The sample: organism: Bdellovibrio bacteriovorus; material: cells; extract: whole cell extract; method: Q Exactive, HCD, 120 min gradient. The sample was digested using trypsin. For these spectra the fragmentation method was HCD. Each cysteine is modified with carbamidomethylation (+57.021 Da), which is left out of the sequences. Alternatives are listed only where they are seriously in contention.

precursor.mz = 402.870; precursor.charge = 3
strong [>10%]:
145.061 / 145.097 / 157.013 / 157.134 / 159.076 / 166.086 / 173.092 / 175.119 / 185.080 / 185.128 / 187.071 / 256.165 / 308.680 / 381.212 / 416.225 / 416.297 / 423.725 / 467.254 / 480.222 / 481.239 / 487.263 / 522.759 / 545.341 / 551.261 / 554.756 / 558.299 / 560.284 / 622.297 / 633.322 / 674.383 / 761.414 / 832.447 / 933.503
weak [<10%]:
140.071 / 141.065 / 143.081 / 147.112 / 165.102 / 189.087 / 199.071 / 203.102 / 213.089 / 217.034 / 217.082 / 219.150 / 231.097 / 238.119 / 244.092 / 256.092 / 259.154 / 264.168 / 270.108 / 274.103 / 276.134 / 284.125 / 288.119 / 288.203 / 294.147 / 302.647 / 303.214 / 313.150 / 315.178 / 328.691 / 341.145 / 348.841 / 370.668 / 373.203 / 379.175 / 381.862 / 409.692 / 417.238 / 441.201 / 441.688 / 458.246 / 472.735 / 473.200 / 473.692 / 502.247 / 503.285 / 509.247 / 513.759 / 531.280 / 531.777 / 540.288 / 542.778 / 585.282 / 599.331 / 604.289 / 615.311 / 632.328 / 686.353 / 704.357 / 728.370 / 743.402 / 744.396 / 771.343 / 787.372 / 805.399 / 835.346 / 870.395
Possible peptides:
* SGETASEELRK | confident
Mods: none
Theoretical neutral mass: 1205.5888 Da
Bonds covered: 10 of 10
Protein match: Acetyl-coenzyme A synthetase (acsA, Q6MNF1)
Protein positions: 564-574
Fragment ions: 761.414: y6 | 674.383: y5 | 545.341: y4 | 832.447: y7 | 145.061: b2 | 467.254: y8 2+ | 381.212: y6 2+ | 416.297: y3 | 933.503: y8 | 560.284: y10 2+ | 458.246: y8-H2O 2+ | 270.108: internal GET-H2O | 743.402: y6-H2O | 288.119: internal GET | 147.112: y1 | 303.214: y2 | 274.103: b3 | 744.396: y6-NH3 | 531.777: y9 2+ | 328.691: y5-H2O 2+ | 264.168: y4-H2O 2+ | 256.092: b3-H2O
Likely co-fragmented peptide: ALAATGM(ox)R, 2+, precursor 403.71. Ions: 175.119: y1 | 185.128: b2 | 256.165: b3 | 379.175: y3 | 480.222: y4 | 551.261: y5 | 622.297: y6